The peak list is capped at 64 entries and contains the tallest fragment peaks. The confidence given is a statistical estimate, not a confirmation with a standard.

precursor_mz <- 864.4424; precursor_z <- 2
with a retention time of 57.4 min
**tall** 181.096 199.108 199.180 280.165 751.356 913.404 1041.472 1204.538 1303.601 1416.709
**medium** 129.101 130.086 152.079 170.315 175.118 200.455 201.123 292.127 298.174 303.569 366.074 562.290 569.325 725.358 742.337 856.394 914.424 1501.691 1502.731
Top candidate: ILPTVYQGMYNATTR (firm)
Elemental formula: C77H122N20O23S
Precursor mass error: -0.6 ppm
Matched intensity: 76%
Bond coverage: 9 of 14
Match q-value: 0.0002
Neutral mass: 1726.870 Da
Peptide ends: one end was not made by the enzyme
Residues whose order the peaks leave open: P3-T4, N11-T14
Peak identities:
y1 +R	175.12
y5	562.29
y6 +Y	725.36
y7 +M	856.39
y8 +G	913.40
y9 +Q	1041.47
y10 +Y	1204.54
y11 +V	1303.60
y13 +PT	1501.69
y13^2	751.36
a2	199.18
internal PT-H2O	181.10
internal PT	199.11
internal TV	201.12
internal PTV-H2O	280.17
internal YQ	292.13
internal PTV	298.17

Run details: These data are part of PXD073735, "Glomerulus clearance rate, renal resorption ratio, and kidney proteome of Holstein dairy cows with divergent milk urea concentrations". Species sampled: Bos taurus. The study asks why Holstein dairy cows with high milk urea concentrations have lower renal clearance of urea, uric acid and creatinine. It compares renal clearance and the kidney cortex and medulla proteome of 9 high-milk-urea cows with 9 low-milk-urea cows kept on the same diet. Sample details: strain: German Holstein; material: kidney cortex and medulla; medium: total mixed ration, 15% crude protein. The protease here was trypsin. MS instrument: Q Exactive HF.